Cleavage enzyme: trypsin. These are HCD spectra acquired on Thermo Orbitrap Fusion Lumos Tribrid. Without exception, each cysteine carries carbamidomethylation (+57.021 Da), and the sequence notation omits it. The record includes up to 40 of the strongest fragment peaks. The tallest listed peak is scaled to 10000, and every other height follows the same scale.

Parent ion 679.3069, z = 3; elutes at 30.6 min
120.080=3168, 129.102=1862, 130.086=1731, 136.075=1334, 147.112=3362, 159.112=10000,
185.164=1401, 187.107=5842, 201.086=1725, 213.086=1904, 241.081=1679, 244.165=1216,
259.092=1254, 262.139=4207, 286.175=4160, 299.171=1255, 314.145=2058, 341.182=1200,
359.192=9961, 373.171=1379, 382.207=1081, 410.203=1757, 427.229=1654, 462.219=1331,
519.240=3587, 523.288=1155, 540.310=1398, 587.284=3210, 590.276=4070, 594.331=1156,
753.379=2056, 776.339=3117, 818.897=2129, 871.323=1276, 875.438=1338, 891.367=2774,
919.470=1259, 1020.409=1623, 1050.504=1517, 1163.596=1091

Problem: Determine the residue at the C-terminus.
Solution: Lysine, written K.

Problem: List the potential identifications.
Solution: QNALLFAEEEDGEAGAEDK
Posterior probability: 99%

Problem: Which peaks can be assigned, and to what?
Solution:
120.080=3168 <imm(F)>, 129.102=1862 <y1-18>, 130.086=1731 <y1-17>, 136.075=1334 <n/a>, 147.112=3362 <y1>, 159.112=10000 <n/a>,
185.164=1401 <n/a>, 187.107=5842 <n/a>, 201.086=1725 <n/a>, 213.086=1904 <n/a>, 241.081=1679 <n/a>, 244.165=1216 <n/a>,
259.092=1254 <n/a>, 262.139=4207 <y2>, 286.175=4160 <n/a>, 299.171=1255 <int NAL>, 314.145=2058 <b3>, 341.182=1200 <n/a>,
359.192=9961 <n/a>, 373.171=1379 <y3-18>, 382.207=1081 <n/a>, 410.203=1757 <b4-17>, 427.229=1654 <b4>, 462.219=1331 <y4>,
519.240=3587 <y5>, 523.288=1155 <b5-17>, 540.310=1398 <b5>, 587.284=3210 <n/a>, 590.276=4070 <y6>, 594.331=1156 <n/a>,
753.379=2056 <n/a>, 776.339=3117 <y8>, 818.897=2129 <n/a>, 871.323=1276 <n/a>, 875.438=1338 <n/a>, 891.367=2774 <y9>,
919.470=1259 <n/a>, 1020.409=1623 <y10>, 1050.504=1517 <n/a>, 1163.596=1091 <n/a>